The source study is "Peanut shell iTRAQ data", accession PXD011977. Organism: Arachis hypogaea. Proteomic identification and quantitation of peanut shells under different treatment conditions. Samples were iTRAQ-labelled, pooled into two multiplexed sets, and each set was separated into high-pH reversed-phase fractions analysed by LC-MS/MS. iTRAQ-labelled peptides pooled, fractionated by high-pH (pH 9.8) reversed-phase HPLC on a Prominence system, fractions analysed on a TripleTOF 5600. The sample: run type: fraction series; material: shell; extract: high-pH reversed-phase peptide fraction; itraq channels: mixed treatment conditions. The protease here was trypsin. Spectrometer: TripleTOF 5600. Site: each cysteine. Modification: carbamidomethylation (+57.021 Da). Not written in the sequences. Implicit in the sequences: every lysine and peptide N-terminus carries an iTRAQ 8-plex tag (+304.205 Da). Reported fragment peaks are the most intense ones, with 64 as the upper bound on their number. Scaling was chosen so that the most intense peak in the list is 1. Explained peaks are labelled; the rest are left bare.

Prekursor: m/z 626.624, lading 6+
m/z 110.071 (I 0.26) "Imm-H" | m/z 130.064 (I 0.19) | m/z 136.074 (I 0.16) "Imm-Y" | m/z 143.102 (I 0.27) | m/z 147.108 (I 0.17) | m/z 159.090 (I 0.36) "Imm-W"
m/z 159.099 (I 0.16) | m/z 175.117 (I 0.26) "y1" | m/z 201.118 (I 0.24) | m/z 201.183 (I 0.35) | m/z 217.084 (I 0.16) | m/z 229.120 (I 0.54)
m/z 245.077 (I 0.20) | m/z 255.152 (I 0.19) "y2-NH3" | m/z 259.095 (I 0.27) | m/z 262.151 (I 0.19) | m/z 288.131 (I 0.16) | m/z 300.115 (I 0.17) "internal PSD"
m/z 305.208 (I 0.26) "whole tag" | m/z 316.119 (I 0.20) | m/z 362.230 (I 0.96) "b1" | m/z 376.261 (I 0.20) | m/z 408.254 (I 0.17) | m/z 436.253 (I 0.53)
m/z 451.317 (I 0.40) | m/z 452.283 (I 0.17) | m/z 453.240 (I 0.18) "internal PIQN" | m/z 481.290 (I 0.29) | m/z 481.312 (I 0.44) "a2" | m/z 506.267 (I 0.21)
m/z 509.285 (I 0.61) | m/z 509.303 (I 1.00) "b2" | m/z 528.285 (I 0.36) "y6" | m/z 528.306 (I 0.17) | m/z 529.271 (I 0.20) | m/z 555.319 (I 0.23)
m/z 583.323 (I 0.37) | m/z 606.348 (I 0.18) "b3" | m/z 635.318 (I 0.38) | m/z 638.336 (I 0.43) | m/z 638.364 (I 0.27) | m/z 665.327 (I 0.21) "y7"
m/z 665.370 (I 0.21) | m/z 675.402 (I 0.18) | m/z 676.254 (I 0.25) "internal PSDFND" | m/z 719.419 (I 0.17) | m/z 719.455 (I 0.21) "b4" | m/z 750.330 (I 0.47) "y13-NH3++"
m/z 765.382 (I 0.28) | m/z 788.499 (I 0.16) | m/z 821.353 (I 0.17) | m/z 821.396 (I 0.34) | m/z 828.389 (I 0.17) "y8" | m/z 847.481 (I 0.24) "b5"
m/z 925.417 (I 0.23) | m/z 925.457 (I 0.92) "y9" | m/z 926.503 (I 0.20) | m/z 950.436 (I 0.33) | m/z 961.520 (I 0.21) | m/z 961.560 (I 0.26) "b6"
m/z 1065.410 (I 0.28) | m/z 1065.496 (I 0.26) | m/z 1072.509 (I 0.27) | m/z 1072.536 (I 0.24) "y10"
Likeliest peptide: GFPIQNPSDFNDVVEAFGWEEFPYHGGAAPR (fairly confident, 90%)
Modified residues: only the fixed ones
Bonds covered: 12 of 30
Precursor neutral mass: 3753.700 Da